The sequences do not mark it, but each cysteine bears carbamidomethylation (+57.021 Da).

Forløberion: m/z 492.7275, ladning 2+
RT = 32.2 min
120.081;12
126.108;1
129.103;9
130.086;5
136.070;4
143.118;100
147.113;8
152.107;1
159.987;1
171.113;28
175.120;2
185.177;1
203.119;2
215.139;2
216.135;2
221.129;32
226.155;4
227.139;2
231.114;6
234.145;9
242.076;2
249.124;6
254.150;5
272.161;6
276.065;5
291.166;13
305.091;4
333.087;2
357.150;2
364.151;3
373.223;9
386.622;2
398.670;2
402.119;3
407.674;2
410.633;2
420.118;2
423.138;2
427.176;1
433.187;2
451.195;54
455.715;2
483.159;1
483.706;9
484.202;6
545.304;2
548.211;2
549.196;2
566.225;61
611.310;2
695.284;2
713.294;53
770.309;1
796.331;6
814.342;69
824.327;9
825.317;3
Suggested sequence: GLTFDCGSK (confidence 99%)
Mods: only the fixed ones | Molecular formula: C41H65N11O15S | Monoisotopic mass: 983.4382 Da | Mass error: +2.2 ppm | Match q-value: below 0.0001 | Organism: Brucella abortus | Precursor neutral mass: 983.440 Da
Peaks accounted for:
m/z 120.081: imm F
m/z 129.103: y1-H2O
m/z 130.086: y1-NH3
m/z 143.118: a2
m/z 147.113: y1
m/z 171.113: b2
m/z 215.139: internal-LT
m/z 216.135: y2-H2O
m/z 221.129: internal-TF-CO
m/z 231.114: internal-TF-H2O
m/z 234.145: y2
m/z 249.124: internal-TF
m/z 254.150: b3-H2O
m/z 272.161: b3
m/z 276.065: internal-DC
m/z 291.166: y3
m/z 305.091: internal-CGS
m/z 333.087: internal-DCG
m/z 357.150: y6²⁺
m/z 364.151: internal-TFD
m/z 398.670: y7-H2O²⁺
m/z 407.674: y7²⁺
m/z 420.118: internal-DCGS
m/z 433.187: y4-H2O
m/z 451.195: y4
m/z 548.211: y5-H2O
m/z 549.196: y5-NH3
m/z 566.225: y5
m/z 695.284: y6-H2O
m/z 713.294: y6
m/z 796.331: y7-H2O
m/z 814.342: y7

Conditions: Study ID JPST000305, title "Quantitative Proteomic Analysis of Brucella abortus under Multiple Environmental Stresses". The sample was obtained from Brucella abortus. Sample details: strain: 104-M; material: cells. The proteins had been digested by trypsin. The mass spectrometer used for acquisition was Q Exactive.